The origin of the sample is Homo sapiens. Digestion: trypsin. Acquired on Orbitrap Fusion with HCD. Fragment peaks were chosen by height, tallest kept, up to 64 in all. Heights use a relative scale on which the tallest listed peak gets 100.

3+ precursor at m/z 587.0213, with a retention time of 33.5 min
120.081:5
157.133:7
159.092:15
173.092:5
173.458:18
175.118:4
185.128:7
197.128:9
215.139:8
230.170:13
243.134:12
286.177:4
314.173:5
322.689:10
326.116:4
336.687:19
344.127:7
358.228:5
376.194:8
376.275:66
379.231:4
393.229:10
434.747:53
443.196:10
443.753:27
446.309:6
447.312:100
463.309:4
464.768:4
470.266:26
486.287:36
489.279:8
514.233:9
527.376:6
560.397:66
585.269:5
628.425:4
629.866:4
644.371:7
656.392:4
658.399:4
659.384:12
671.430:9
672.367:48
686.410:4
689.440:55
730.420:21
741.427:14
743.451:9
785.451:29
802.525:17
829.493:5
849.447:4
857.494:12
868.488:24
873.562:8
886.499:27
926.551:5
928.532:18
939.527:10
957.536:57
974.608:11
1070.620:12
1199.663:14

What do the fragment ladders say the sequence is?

Precursor neutral mass is 1758.042 Da (m/z 587.0213, charge state 3+).

y ions: C-terminus first, starting mass water plus a proton (19.018):
y1 376.275: +357.257 = K(+229.16)
y2 447.312: +71.037 = A
y3 560.397: +113.085 = L/I
y4 689.440: +129.043 = E
y5 802.525: +113.085 = L/I
y6 873.562: +71.037 = A
y7 974.608: +101.046 = T
Subtract the last y ion from the whole peptide (MH+): 784.44 = an unresolved gap

b series, N-terminal residue first, counted from a proton (1.007):
b1 358.228: +357.221 = Q with the terminal +229.16
b2 486.287: +128.059 = Q
b3 672.367: +186.080 = W
b4 785.451: +113.084 = L/I
b5 886.499: +101.048 = T
b6 957.536: +71.037 = A
b7 1070.620: +113.084 = L/I
b8 1199.663: +129.043 = E
(MH+ - H2O) less the final b ion: 541.38 = an unresolved gap

The peptide comes out as [+229.1629]-QQWITALELAK[+229.1629], calculated mass 1758.045 Da. Telling L from I takes more than these masses.

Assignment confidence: near certain, 99%
Peak annotations: [(376.275, "y_1"), (447.312, "y_2"), (560.397, "y_3"), (689.440, "y_4"), (802.525, "y_5"), (873.562, "y_6"), (974.608, "y_7"), (358.228, "b_1"), (486.287, "b_2"), (672.367, "b_3"), (785.451, "b_4"), (886.499, "b_5"), (957.536, "b_6"), (1070.620, "b_7"), (1199.663, "b_8"), (671.430, "y_4-18"), (868.488, "b_5-18"), (939.527, "b_6-18"), (644.371, "a_3"), (157.133, "int. AL-28"), (173.092, "int. TA"), (185.128, "int. AL"), (197.128, "int. IT-18"), (215.139, "int. IT"), (243.134, "int. LE"), (286.177, "int. ITA"), (314.173, "int. ALE"), (159.092, "imm. W"), (230.170, "tag ion")]